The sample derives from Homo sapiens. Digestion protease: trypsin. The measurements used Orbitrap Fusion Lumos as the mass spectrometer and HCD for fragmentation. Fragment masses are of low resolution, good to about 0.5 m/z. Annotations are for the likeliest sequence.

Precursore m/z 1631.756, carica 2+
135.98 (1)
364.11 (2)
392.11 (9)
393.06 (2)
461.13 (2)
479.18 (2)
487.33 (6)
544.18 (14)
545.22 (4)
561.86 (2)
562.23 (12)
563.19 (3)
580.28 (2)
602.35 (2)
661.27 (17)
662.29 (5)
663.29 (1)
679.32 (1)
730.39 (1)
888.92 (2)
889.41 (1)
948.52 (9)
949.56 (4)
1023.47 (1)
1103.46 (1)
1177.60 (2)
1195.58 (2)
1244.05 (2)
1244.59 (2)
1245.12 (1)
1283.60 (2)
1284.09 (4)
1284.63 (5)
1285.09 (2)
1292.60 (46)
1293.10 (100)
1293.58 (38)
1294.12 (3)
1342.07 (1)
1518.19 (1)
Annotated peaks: 487.33: y_4 | 602.35: y_5 +D | 730.39: y_6 +K | 948.52: y_8 +AF | 1177.60: y_10 +ND | 1195.58: y_28^2 | 1293.10: y_30^2 +PP | 392.11: b_3 +[Acetyl]-ADY | 479.18: b_4 +S | 679.32: b_6 +TV | 461.13: b_4-18 | 562.23: b_5-18 | 661.27: b_6-18 | 364.11: a_3 | 393.06: b_3 M+1 | 949.56: y_8 M+1
Candidate: [Acetyl]-ADYSTVPPPSSGSAGGGGGGGGGGGVNDAFKDALQR - 90%
Chemical formula: C136H208N42O52; Theoretical neutral mass: 3261.4923 Da; Intensity explained: 55%; Backbone bonds with an ion: 9 of 35; Source protein: Far upstream element-binding protein 1 (FUBP1, Q96AE4); Position in protein: 2-37; Observed mass: 3261.497 Da